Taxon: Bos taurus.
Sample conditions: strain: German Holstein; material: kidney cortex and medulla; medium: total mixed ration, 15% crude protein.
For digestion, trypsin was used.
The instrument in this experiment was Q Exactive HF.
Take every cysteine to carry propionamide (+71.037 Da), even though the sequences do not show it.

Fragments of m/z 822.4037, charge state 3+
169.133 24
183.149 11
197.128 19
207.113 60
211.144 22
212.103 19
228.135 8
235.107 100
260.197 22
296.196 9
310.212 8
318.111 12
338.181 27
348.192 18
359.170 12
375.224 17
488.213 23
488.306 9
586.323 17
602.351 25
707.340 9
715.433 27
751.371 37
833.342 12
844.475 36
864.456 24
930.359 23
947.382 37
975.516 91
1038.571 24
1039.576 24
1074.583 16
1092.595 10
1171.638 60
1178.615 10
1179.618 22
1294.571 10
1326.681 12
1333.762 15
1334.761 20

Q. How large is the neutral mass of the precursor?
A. That works out to 2464.189 Da: (m/z − 1.00728) × 3.

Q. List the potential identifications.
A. {"AYIPNFESGSNNPVMEINLDLK": "99%"}

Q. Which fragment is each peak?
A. 169.133 (internal PV-CO) | 183.149 (internal IP-CO) | 197.128 (internal PV) | 207.113 (a2+) | 211.144 (internal IP) | 212.103 (internal PN) | 228.135 (internal IN) | 235.107 (b2+) | 260.197 (y2+) | 348.192 (b3+) | 359.170 (internal PNF) | 375.224 (y3+) | 488.213 (internal PNFE) | 488.306 (y4+) | 586.323 (y10++) | 602.351 (y5+) | 715.433 (y6+) | 844.475 (y7+) | 975.516 (y8+) | 1074.583 (y9+) | 1171.638 (y10+) | 1294.571 (b12+)
Likely co-fragmented peptide: DAMFSNLIGQLDYR, 2+, precursor 821.90. Ions: 318.111 (b3+) | 338.181 (y2+) | 751.371 (y6+) | 864.456 (y7+) | 1178.615 (y10+)